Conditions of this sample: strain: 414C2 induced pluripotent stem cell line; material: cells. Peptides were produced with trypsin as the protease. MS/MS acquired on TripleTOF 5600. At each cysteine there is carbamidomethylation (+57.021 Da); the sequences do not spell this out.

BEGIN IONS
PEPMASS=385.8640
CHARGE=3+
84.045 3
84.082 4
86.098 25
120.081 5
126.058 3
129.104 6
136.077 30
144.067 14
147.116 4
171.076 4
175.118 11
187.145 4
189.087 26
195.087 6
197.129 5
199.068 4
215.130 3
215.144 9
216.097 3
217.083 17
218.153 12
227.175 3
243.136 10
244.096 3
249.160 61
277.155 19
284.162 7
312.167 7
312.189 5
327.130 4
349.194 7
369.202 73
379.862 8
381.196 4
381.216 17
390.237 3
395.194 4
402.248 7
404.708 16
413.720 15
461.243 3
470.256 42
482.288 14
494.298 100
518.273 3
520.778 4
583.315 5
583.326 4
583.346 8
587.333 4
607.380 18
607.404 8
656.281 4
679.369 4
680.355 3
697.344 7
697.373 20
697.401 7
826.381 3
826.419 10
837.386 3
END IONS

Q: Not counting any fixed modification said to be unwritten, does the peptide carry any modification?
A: None.

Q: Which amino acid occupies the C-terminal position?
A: Arginine (R)

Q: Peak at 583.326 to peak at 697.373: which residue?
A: gap=114.047; residue=asparagine (N); residue mass=114.043

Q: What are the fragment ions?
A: 175.12 [y1] | 369.20 [y3] | 482.29 [y4] | 583.33 [y5] | 697.37 [y6] | 349.19 [y6++] | 826.42 [y7] | 413.72 [y7++] | 470.26 [y8++] | 520.78 [y9++] | 217.08 [b2] | 679.37 [y6-H2O] | 680.36 [y6-NH3] | 404.71 [y7-H2O++] | 461.24 [y8-H2O++] | 199.07 [b2-H2O] | 656.28 [b6-H2O] | 826.38 [b8-H2O] | 189.09 [a2] | 379.86 [p-H2O+++] | 195.09 [int GH] | 216.10 [int NT] | 243.14 [int LE] | 244.10 [int EN] | 84.05 [immonium E-H2O] | 86.10 [immonium L/I]

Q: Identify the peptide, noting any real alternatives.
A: {"DTLENTIGHR": "almost certain"}

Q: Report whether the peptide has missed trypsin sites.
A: No site was missed.

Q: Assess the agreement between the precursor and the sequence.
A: Calculated m/z: 385.8633; error: +1.9 ppm.

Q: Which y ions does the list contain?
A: y1, y3, y4, y5, y6, y7, y8 and y9.

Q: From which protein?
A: Enoyl-CoA delta isomerase 1, mitochondrial (ECI1, P42126), residues 191 to 200.